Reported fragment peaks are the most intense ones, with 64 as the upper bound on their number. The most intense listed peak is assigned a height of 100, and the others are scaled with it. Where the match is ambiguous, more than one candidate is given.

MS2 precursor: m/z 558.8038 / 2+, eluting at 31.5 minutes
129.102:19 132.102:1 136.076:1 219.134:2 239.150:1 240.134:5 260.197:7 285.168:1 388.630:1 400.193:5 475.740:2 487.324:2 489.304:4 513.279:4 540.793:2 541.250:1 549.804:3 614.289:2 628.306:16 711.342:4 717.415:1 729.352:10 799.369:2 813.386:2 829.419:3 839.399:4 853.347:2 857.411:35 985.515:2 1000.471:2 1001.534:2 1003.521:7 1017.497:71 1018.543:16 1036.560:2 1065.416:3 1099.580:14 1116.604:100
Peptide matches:
1. RQDIDTQKI | 99%
Modifications: none | Calculated monoisotopic mass: 1115.5935 Da | Mass error: -0.4 ppm | Explained intensity: 56% | Cleavages seen: 7 of 8 | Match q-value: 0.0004 | Protein: DNA repair protein RAD50 (RAD50, Q92878) | Species: Homo sapiens | Observed mass: 1115.593 Da | Order not fixed by the main ion series: R1-Q2
Peaks accounted for: precursor = 1116.604, b7 = 857.411, b5 = 628.306, b6 = 729.352, y2 = 260.197, b3 = 400.193, b4 = 513.279, b7-18 = 839.399, b6-18 = 711.342, y4 = 489.304, a7 = 829.419, precursor-18^2 = 549.804, b8 = 985.515, y1 = 132.102, b2 = 285.168, y6 = 717.415

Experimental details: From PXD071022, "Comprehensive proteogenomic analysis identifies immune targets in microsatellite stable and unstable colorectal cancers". The sample was obtained from Homo sapiens. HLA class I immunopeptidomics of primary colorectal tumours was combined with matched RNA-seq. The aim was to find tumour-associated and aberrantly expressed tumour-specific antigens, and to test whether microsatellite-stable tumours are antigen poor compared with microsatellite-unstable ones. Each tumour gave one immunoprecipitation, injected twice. Digestion enzyme: none used. Mass spectrometer: Orbitrap Ascend.